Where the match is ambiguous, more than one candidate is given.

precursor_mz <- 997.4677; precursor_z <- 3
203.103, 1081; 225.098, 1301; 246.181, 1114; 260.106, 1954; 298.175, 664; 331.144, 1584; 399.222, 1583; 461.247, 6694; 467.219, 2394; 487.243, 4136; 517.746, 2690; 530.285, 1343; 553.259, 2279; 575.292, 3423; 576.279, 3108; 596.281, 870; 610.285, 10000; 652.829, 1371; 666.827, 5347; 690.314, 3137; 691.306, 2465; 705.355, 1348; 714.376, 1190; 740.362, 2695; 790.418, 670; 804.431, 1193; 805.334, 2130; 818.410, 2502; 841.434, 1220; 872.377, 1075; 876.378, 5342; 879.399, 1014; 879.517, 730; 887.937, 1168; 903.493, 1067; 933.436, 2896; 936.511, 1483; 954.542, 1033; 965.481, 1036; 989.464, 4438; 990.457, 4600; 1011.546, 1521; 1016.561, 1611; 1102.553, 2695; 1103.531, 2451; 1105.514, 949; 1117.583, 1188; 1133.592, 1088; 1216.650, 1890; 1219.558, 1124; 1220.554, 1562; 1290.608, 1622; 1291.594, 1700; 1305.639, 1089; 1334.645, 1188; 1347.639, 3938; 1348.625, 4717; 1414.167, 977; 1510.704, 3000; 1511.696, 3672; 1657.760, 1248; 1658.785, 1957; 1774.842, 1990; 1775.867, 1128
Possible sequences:
1) GLC(cam)RPPHDTANLFYGGMLLADDNAGSAR isolated at M+1 | 70%
What each peak is: b3 at 331.14, y5 at 461.25, b8^2+ at 467.22, b4 at 487.24, b9^2+ at 517.75, b10^2+ at 553.26, y6 at 575.29, b11^2+ at 610.29, b12^2+ at 666.83, y7 at 690.31, b13^2+ at 740.36, a7 at 790.42, y8 at 805.33, b7 at 818.41, y9 at 876.38, b8 at 933.44, y10 at 989.46, y11 at 1102.55, b10 at 1105.51, b11 at 1219.56, b11 iso1 at 1220.55, y13 at 1290.61, b24-18^2+ at 1291.59, y14 at 1347.64, y15 at 1510.70, y15 iso1 at 1511.70, y16 at 1657.76

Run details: Organism: Leishmania mexicana MHOM/GT/2001/U1103. Digestion of the proteins employed trypsin. MS/MS on Q Exactive, fragmentation by HCD.